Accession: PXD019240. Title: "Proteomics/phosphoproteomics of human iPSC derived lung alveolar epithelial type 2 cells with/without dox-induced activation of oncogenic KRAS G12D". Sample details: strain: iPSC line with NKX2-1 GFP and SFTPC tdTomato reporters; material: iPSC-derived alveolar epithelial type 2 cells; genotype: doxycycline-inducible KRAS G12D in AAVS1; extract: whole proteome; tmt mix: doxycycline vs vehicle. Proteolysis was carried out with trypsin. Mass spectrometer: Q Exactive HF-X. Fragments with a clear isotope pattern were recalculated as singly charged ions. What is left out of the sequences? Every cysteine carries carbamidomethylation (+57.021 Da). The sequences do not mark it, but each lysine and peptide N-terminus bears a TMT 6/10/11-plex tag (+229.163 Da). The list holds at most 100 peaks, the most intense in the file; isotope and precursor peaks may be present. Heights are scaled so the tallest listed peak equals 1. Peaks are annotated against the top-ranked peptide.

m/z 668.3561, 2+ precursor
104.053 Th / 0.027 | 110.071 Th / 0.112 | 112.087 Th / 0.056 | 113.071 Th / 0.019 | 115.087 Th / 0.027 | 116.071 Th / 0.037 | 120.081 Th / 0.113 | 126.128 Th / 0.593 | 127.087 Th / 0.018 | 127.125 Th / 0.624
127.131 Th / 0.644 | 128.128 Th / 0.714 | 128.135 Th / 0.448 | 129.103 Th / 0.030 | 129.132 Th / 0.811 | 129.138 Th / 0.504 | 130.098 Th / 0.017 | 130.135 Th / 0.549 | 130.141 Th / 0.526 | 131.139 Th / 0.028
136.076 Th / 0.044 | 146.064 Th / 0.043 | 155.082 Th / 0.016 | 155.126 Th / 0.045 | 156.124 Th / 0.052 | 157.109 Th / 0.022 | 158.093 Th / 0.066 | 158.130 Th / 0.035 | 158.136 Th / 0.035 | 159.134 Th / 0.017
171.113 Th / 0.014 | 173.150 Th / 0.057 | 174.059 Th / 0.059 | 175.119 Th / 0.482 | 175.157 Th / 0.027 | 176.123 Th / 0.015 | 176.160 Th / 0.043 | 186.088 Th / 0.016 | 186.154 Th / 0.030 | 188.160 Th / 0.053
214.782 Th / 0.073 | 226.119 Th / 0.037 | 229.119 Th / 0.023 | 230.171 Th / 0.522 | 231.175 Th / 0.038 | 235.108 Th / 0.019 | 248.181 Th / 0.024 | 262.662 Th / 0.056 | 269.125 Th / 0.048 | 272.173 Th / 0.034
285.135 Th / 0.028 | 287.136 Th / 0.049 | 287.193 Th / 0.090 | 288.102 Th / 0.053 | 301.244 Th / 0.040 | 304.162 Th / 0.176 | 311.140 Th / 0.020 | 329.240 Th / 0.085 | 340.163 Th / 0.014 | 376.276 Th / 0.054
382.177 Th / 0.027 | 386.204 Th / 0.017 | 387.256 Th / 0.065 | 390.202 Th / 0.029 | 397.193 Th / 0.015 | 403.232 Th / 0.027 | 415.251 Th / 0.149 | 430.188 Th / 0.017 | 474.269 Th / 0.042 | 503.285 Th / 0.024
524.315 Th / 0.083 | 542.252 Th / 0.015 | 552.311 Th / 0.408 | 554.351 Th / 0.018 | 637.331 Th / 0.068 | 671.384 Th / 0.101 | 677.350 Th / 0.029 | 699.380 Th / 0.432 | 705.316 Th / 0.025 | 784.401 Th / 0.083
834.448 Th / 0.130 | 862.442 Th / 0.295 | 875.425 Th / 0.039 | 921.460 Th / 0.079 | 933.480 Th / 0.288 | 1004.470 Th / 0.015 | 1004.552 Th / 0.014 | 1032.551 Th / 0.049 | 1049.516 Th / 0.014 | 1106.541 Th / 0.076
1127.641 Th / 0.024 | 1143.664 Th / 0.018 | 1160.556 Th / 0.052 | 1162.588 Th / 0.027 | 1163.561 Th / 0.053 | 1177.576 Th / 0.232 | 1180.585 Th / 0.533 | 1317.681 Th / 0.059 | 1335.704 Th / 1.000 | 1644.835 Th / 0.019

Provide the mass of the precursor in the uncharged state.
The value is 1334.698 Da, the product of (m/z − 1.00728) and 2.

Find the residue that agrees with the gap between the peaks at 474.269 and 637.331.
Measured gap 163.062 versus residue mass 163.063: a match to tyrosine (Y).

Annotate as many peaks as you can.
- y1 +R, 175.119
- y2 +E, 304.162
- y3 +V, 403.232
- y4 +A, 474.269
- y5 +Y, 637.331
- y6 +F, 784.401
- y7 +H, 921.460
- y8 +Q, 1049.516
- b1 +G, 287.193
- b2 +Q, 415.251
- b3 +H, 552.311
- b4 +F, 699.380
- b5 +Y, 862.442
- b6 +A, 933.480
- b7 +V, 1032.551
- y1-H2O, 157.109
- y1-NH3, 158.093
- y2-NH3, 287.136
- y3-NH3, 386.204
- a2, 387.256
- a3, 524.315
- a4, 671.384
- a5, 834.448
- a7, 1004.552
- prec, 1335.704
- int. AV, 171.113
- int. VE, 229.119
- int. YA, 235.108
- int. HF, 285.135
- int. FY, 311.140
- int. FYA, 382.177
- H immonium, 110.071
- R-NH3 immonium, 112.087
- F immonium, 120.081
- Y immonium, 136.076
- intact tag, 230.171
- tag reporter, 126.128
- tag reporter, 127.125
- tag reporter, 127.131
- tag reporter, 128.128
- tag reporter, 128.135
- tag reporter, 129.132
- tag reporter, 129.138
- tag reporter, 130.135
- tag reporter, 130.141
- tag reporter, 131.139
- y1 13C, 176.123
- intact tag 13C, 231.175

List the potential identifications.
GQHFYAVER
Confidence in the match: near certain
Alternatives: none found

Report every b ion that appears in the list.
b1, b2, b3, b4, b5, b6 and b7.

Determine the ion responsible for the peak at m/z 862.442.
m/z 862.442 is identified as b5, representing the first 5 residues (GQHFY), charge 1+.

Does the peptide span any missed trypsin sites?
None present.